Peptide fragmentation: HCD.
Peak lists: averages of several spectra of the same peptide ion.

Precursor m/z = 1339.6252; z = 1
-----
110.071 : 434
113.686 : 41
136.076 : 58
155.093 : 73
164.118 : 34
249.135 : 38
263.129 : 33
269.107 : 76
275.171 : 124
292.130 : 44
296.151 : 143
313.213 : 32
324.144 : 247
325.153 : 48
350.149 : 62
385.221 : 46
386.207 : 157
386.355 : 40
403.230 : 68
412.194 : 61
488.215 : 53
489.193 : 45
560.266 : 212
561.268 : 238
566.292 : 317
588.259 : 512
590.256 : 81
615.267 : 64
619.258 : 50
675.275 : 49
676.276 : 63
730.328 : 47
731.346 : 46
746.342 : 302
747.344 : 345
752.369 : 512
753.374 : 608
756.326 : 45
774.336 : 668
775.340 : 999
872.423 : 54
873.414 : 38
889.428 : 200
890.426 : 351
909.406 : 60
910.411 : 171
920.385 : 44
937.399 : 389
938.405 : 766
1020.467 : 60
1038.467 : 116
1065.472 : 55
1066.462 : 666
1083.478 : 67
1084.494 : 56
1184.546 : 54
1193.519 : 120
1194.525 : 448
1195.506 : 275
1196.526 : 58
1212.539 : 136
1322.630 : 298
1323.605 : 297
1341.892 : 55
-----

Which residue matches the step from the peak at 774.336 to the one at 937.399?
The peaks are 163.063 apart, matching tyrosine (Y) with residue mass 163.063.

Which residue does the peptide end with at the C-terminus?
Lysine, K.

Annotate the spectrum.
275.171 y2 | 403.230 y3 | 566.292 y4 | 752.369 y5 | 889.428 y6 | 1020.467 y7 | 588.259 b5 | 774.336 b6 | 937.399 b7 | 1193.519 b9 | 385.221 y3-H2O | 756.326 b6-H2O | 560.266 a5 | 746.342 a6 | 909.406 a7 | 489.193 GYMH internal | 615.267 HWYQ internal | 110.071 immonium H | 136.076 immonium Y

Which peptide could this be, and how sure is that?
VGYMHWYQQK
Conf.: 99%
Competing matches: none

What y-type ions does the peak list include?
y2, y3, y4, y5, y6 and y7.

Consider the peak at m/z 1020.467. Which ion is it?
m/z 1020.467, ion y7, the last 7 residues (MHWYQQK), charge 1+.